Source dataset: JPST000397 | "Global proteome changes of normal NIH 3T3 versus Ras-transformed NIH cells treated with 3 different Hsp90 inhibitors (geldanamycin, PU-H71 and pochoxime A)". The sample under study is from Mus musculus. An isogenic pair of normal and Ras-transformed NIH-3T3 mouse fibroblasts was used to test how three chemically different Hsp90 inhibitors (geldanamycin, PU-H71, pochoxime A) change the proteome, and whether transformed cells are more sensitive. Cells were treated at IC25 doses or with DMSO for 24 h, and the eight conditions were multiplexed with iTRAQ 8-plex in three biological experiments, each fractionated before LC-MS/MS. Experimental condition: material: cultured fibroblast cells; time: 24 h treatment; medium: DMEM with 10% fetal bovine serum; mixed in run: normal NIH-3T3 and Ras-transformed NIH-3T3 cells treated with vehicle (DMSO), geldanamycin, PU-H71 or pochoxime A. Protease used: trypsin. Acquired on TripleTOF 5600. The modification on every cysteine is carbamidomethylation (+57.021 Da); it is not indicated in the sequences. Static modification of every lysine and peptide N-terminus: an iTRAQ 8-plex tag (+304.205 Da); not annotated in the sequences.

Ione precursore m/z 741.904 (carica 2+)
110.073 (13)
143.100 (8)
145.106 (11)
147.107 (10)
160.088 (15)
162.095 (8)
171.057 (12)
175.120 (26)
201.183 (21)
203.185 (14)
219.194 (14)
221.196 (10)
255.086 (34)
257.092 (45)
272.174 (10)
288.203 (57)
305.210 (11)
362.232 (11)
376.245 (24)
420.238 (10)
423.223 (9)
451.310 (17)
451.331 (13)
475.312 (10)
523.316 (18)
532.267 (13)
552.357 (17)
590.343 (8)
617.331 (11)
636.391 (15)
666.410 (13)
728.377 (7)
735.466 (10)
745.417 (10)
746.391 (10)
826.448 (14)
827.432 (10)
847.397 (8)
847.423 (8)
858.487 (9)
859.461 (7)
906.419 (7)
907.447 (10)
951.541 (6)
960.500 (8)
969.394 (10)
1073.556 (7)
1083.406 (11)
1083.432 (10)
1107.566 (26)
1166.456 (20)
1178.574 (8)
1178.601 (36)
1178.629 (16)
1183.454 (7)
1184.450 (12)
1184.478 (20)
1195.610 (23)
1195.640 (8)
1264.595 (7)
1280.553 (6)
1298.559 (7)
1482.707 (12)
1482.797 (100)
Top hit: AFIVTDEDIR (confident)
Modified residues: only the fixed ones
Formula: C59[13C]7H107N16[15N]O21
Cleavages seen: 7 of 9
Organism: Mus musculus
Observed mass: 1481.793 Da
Order taken from the database: T5-D6, E7-D8
Fragment annotation:
110.073 (13) [unassigned]
143.100 (8) [unassigned]
145.106 (11) [unassigned]
147.107 (10) [unassigned]
160.088 (15) [unassigned]
162.095 (8) [unassigned]
171.057 (12) [unassigned]
175.120 (26) [y1+]
201.183 (21) [unassigned]
203.185 (14) [unassigned]
219.194 (14) [unassigned]
221.196 (10) [unassigned]
255.086 (34) [unassigned]
257.092 (45) [unassigned]
272.174 (10) [unassigned]
288.203 (57) [y2+]
305.210 (11) [tag ion]
362.232 (11) [unassigned]
376.245 (24) [b1+]
420.238 (10) [unassigned]
423.223 (9) [unassigned]
451.310 (17) [unassigned]
451.331 (13) [unassigned]
475.312 (10) [unassigned]
523.316 (18) [b2+]
532.267 (13) [y4+]
552.357 (17) [unassigned]
590.343 (8) [unassigned]
617.331 (11) [unassigned]
636.391 (15) [b3+]
666.410 (13) [unassigned]
728.377 (7) [unassigned]
735.466 (10) [b4+]
745.417 (10) [unassigned]
746.391 (10) [unassigned]
826.448 (14) [unassigned]
827.432 (10) [unassigned]
847.397 (8) [unassigned]
847.423 (8) [y7+]
858.487 (9) [unassigned]
859.461 (7) [unassigned]
906.419 (7) [unassigned]
907.447 (10) [unassigned]
951.541 (6) [b6+]
960.500 (8) [y8+]
969.394 (10) [unassigned]
1073.556 (7) [unassigned]
1083.406 (11) [unassigned]
1083.432 (10) [unassigned]
1107.566 (26) [y9+]
1166.456 (20) [unassigned]
1178.574 (8) [unassigned]
1178.601 (36) [unassigned]
1178.629 (16) [unassigned]
1183.454 (7) [unassigned]
1184.450 (12) [unassigned]
1184.478 (20) [unassigned]
1195.610 (23) [b8+]
1195.640 (8) [unassigned]
1264.595 (7) [unassigned]
1280.553 (6) [unassigned]
1298.559 (7) [unassigned]
1482.707 (12) [unassigned]
1482.797 (100) [prec+]